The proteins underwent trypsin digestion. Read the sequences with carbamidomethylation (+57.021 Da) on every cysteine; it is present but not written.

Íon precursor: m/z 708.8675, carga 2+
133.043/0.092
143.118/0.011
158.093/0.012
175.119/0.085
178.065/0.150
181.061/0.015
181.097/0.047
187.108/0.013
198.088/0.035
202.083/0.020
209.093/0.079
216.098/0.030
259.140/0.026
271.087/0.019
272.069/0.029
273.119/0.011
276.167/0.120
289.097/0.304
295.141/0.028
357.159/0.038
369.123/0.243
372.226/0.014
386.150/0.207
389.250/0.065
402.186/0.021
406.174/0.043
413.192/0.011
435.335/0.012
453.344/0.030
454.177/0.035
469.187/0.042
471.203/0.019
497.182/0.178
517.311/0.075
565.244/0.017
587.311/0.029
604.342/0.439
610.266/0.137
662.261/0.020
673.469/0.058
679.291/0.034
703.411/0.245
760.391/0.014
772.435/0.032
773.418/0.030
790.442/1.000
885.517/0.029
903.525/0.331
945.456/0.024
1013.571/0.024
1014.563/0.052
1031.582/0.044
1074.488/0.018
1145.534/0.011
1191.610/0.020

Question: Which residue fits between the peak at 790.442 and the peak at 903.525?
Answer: The gap is 113.083, which matches leucine or isoleucine (L/I), residue mass 113.084.

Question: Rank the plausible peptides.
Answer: QPCQLSVSQITR
Chance of being right: 0.99

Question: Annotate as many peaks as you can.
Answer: 133.04 (C(cam) immonium), 158.09 (y1-NH3), 175.12 (y1), 187.11 (int(SV)), 198.09 (int(SQ-H2O)), 209.09 (b2-NH3), 216.10 (int(SQ)), 259.14 (y2-NH3), 276.17 (y2), 289.10 (int(CQ)), 369.12 (b3-NH3), 372.23 (y3-NH3), 386.15 (b3), 389.25 (y3), 497.18 (b4-NH3), 517.31 (y4), 587.31 (y5-NH3), 604.34 (y5), 610.27 (b5-NH3), 703.41 (y6), 772.44 (y7-H2O), 773.42 (y7-NH3), 790.44 (y7), 885.52 (y8-H2O), 903.53 (y8), 1013.57 (y9-H2O), 1014.56 (y9-NH3), 1031.58 (y9), 1191.61 (y10)

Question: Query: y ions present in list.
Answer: y1, y2, y3, y4, y5, y6, y7, y8, y9 and y10.

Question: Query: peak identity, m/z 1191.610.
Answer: The signal at m/z 1191.610 is annotated y10: the last 10 residues (CQLSVSQITR), charge 1+.

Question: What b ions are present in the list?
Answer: b3.